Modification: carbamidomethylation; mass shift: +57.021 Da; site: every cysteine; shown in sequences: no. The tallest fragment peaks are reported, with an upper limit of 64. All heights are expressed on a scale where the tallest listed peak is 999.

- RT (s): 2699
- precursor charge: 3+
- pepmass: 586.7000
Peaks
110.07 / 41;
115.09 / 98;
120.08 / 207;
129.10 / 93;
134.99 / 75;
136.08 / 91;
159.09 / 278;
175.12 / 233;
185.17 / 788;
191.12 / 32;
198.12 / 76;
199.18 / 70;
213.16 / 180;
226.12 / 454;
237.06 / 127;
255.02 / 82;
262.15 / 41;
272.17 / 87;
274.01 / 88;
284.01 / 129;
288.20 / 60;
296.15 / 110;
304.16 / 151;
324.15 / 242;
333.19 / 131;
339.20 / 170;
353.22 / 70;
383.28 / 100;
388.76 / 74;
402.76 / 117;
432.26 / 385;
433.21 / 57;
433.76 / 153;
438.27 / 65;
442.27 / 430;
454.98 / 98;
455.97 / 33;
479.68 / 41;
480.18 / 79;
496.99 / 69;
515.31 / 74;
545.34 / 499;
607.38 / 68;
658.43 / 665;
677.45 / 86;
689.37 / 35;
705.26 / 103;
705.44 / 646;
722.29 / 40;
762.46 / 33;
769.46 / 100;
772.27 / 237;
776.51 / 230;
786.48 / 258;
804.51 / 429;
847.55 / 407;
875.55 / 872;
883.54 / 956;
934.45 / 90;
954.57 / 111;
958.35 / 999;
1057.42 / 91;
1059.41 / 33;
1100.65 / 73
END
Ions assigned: y1 = 175.12, y2 = 262.15, y3 = 333.19, y4 = 432.26, y5 = 545.34, y6 = 658.43, y7 = 786.48, y8 = 883.54, y8++ = 442.27, y9 = 954.57, b3 = 383.28, b7 = 705.44, b7++ = 353.22, b8 = 804.51, b8++ = 402.76, b9 = 875.55, b9++ = 438.27, b11 = 1100.65, b12++ = 607.38, y7-NH3 = 769.46, y8-NH3++ = 433.76, a2 = 199.18, a7 = 677.45, a8 = 776.51, a9 = 847.55, internal-LV-CO = 185.17, internal-PQ-CO = 198.12, internal-LV = 213.16, internal-PQ = 226.12, internal-PQL = 339.20
Best match: LLRPPGAVAPQLLVASR - confident
Theoretical neutral mass: 1757.0676 Da; Precursor error: +6.0 ppm; Bond coverage: 11 of 16; Protein: BLOC-2 complex member HPS6 (HPS6, Q86YV9); Location: 45-61; Residues whose order the peaks leave open: L1-R3, P4-A7

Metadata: Sampled organism(s): Homo sapiens. Fragmentation method: HCD.